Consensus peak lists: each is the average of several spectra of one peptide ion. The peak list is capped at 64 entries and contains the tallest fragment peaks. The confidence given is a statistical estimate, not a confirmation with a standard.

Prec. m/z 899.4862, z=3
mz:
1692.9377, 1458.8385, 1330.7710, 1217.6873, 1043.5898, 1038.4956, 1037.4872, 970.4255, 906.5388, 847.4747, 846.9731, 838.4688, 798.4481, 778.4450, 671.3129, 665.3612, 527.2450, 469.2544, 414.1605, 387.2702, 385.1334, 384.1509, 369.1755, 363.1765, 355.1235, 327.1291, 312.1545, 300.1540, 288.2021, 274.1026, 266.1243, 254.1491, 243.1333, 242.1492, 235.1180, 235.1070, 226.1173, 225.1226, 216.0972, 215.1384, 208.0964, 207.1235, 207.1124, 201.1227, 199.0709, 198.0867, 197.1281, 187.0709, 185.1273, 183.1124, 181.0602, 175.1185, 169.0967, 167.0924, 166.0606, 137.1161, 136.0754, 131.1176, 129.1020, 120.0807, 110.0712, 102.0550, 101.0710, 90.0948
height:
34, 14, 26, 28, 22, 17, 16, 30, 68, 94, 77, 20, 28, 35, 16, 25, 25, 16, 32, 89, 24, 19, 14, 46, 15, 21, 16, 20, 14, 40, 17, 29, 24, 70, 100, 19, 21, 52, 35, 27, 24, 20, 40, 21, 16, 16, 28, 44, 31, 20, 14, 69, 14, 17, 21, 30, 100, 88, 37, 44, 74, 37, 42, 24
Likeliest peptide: IQSGELSAIPHQLIM[+57.0215]DKIYDVLR, leaning, 75%; else IQSGELSAIPH[+57.0215]QLIMDKIYDVLR, doubtful, 10%
These differ only in where the modification sits.
Protein: D-tagatose-1,6-bisphosphate aldolase subunit GatZ (gatZ, P0C8J8)
Location: 390-412
Matched peaks, assuming the first:
- y1, 175.12
- y2, 288.20
- y3, 387.27
- y5, 665.36
- y6, 778.45
- y7, 906.54
- b2, 242.15
- b2-NH3, 225.12
- b3-NH3, 312.15
- b4-NH3, 369.18
- internal SGE, 274.10
- internal GEL, 300.15
- internal PHQ, 363.18
- Q immonium, 101.07
- E immonium, 102.06
- H immonium, 110.07
- Y immonium, 136.08

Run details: organism=Escherichia coli. Spectra were acquired by HCD fragmentation.